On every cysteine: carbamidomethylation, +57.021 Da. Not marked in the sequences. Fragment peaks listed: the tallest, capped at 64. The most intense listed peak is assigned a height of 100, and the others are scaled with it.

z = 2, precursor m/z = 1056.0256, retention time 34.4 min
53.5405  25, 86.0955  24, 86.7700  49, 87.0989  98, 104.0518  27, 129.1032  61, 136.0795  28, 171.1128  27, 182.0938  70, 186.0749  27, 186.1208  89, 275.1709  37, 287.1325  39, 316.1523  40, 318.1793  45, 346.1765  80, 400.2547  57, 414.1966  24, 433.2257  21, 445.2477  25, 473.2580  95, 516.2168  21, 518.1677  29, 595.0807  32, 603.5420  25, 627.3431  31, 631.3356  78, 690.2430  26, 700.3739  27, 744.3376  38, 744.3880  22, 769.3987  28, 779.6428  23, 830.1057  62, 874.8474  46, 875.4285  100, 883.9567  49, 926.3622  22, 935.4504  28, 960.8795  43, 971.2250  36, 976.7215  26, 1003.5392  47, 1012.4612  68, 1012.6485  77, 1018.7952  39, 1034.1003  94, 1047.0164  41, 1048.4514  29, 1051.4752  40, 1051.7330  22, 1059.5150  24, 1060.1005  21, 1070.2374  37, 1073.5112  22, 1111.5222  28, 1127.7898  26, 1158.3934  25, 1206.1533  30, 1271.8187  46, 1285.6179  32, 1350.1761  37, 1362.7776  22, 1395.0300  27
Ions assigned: [(275.1709, "y2 +QK"), (935.4504, "y8"), (769.3987, "y14++"), (346.1765, "b3 +(fo)-FGI"), (445.2477, "b4 +V"), (744.3880, "b7 +EGL"), (875.4285, "b8 +M"), (129.1032, "y1-H2O"), (1059.5150, "b10-H2O"), (318.1793, "a3"), (1047.0164, "prec-H2O++"), (86.0955, "immonium L/I"), (104.0518, "immonium M")]
Candidate: (fo)-FGIVEGLMTTVHSYTATQK, unlikely, 35%
Observed mass: 2110.037 Da

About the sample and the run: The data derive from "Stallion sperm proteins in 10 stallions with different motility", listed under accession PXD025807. The sample was prepared from Equus caballus. The sample: material: spermatozoa; method: reversed-phase UHPLC, positive ESI, Q-TOF, auto MS/MS, label-free. Proteins were digested with trypsin. Which fragmentation method? CID.